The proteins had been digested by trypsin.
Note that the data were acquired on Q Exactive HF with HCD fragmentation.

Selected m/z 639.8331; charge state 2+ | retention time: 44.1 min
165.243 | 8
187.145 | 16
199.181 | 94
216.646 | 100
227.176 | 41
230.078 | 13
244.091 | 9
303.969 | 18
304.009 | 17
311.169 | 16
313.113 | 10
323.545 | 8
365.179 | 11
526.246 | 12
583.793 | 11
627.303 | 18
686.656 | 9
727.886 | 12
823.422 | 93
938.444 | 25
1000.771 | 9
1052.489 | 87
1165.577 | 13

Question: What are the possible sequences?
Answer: ILNDPVTYSEK (confidence 99%)

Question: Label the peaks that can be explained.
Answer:
| m/z | ion |
|---|---|
| 199.181 | a_2 |
| 227.176 | b_2 |
| 230.078 | int(ND) |
| 526.246 | y_4 |
| 627.303 | y_5 |
| 823.422 | y_7 |
| 938.444 | y_8 |
| 1052.489 | y_9 |
| 1165.577 | y_10 |

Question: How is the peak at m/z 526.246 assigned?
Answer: Identity of m/z 526.246: y_4 - the last 4 residues (YSEK), charge 1+.

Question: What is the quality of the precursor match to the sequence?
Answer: The expected m/z is 639.8324, making the error +1.0 ppm.